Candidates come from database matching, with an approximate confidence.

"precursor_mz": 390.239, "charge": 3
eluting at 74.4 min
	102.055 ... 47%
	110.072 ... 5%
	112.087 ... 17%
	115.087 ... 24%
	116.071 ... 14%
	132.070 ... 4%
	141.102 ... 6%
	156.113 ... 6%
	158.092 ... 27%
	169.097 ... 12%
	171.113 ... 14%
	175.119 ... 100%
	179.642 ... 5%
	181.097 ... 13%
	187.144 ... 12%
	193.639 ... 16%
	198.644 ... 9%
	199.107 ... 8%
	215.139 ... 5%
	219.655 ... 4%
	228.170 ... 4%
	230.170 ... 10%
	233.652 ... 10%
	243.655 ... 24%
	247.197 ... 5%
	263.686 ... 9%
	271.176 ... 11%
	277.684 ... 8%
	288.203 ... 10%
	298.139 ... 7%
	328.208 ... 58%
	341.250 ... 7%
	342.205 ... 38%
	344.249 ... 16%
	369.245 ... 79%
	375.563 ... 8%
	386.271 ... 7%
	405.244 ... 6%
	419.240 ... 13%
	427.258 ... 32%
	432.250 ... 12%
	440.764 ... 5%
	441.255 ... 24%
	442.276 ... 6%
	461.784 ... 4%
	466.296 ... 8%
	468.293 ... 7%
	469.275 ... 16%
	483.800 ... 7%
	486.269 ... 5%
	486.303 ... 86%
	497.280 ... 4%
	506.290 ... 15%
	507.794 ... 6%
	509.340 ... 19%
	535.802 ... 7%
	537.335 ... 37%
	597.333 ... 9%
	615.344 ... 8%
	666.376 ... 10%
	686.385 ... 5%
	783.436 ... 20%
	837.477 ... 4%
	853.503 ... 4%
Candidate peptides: {"[+229.1629]-RPAEPTIR": "near certain, 99%"}
Modifications: a TMT 6/10/11-plex tag on the N-terminus
Calculated monoisotopic mass: 1167.6927 Da
Intensity explained: 62%
Cleavages seen: 6 of 7
Observed mass: 1167.695 Da
Stretches of unproven order: P5-T6
Assigned peaks:
* 175.119 = y1
* 288.203 = y2
* 486.303 = y4
* 243.655 = y4++
* 615.344 = y5
* 686.385 = y6
* 783.436 = y7
* 386.271 = b1
* 193.639 = b1++
* 277.684 = b3++
* 342.205 = b4++
* 441.255 = b6++
* 158.092 = y1-NH3
* 271.176 = y2-NH3
* 468.293 = y4-H2O
* 469.275 = y4-NH3
* 597.333 = y5-H2O
* 466.296 = b2-NH3
* 233.652 = b2-NH3++
* 537.335 = b3-NH3
* 666.376 = b4-NH3
* 432.250 = b6-H2O++
* 141.102 = internal PA-CO
* 169.097 = internal PA
* 171.113 = internal PT-CO
* 181.097 = internal PT-H2O
* 187.144 = internal TI-CO
* 199.107 = internal PT
* 215.139 = internal TI
* 298.139 = internal PAE
* 102.055 = immonium E
* 112.087 = immonium R-NH3
* 230.170 = cleaved tag

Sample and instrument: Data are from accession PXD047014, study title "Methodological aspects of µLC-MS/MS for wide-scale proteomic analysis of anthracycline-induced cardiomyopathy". The material is from Oryctolagus cuniculus. For digestion, trypsin was used. Acquired on Q Exactive with HCD.